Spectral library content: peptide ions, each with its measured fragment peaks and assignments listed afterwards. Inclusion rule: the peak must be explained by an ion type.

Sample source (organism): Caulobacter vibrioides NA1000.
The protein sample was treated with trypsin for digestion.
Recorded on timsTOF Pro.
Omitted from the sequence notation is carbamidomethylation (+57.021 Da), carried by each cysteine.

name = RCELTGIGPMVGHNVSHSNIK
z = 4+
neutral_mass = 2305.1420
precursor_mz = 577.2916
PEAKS
(717.332,100) (b6)
(473.908,46) (y13(3+))
(699.323,35) (b6-H2O)
(710.356,32) (y13(2+))
(572.784,26) (precursor-H2O(4+))
(492.918,26) (y14(3+))
(330.660,15) (b5(2+))
(546.785,14) (y10(2+))
(823.936,12) (y16(2+))
(425.198,11) (int. MVGH)
(418.188,11) (a3)
(374.241,11) (y3)
(598.329,11) (y5)
(1035.540,9) (y9)
(559.271,7) (b4)
(667.357,5) (y6-H2O)
(461.275,4) (y4)
(887.444,3) (b8)
END
Posterior probability: 0.99

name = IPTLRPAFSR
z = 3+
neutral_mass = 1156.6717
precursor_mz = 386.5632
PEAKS
(947.546,100) (y8)
(474.276,44) (y8(2+))
(577.307,43) (y5)
(930.510,25) (y8-NH3)
(522.800,23) (y9(2+))
(423.753,20) (y7(2+))
(716.383,14) (y6-NH3)
(514.286,13) (y9-NH3(2+))
(829.465,11) (y7-NH3)
(480.252,8) (y4)
(559.299,8) (y5-H2O)
(513.794,8) (y9-H2O(2+))
(358.696,7) (y6-NH3(2+))
(392.186,7) (y3-NH3)
(463.232,7) (y4-NH3)
(468.293,6) (int. PTLR)
(375.239,6) (b7(2+))
(371.241,5) (int. TLR)
(409.225,5) (y3)
(262.150,3) (y2)
END
Posterior probability: 0.99